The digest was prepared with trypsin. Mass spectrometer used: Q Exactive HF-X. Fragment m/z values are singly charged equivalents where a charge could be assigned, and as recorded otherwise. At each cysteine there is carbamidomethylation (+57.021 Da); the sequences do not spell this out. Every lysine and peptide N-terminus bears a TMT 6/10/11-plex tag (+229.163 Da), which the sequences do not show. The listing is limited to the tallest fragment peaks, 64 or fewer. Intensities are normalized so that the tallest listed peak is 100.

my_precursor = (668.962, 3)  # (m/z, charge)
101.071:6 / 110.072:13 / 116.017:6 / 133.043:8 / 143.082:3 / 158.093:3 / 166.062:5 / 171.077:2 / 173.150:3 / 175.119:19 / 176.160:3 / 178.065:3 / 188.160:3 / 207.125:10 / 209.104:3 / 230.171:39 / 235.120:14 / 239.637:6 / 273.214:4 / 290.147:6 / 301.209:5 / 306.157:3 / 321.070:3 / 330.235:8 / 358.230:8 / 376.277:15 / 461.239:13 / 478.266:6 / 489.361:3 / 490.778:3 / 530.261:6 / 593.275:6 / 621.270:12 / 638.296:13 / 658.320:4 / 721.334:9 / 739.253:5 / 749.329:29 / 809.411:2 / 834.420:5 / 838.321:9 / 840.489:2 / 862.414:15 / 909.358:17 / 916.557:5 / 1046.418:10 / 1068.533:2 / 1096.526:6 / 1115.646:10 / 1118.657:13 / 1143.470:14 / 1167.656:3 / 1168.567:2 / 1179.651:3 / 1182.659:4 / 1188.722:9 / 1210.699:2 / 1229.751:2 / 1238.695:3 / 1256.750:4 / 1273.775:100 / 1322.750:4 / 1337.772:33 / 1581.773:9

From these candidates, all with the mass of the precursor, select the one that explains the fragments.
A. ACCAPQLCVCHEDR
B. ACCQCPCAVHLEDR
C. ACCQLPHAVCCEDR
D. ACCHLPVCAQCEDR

C fits best. Count of matched b and y ions: 5 for A, 8 for B, 13 for C and 5 for D.

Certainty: 0.99
Peak assignments:
  101.071 imm. Q
  110.072 imm. H
  133.043 imm. C(cam)
  158.093 y1-NH3
  175.119 y1
  230.171 whole tag
  273.214 a1
  290.147 y2
  301.209 b1
  306.157 PHA internal
  461.239 b2
  593.275 a3
  621.270 b3
  721.334 a4
  739.253 y5
  749.329 b4
  834.420 a5
  838.321 y6
  862.414 b5
  909.358 y7
  1046.418 y8
  1068.533 a7
  1096.526 b7
  1143.470 y9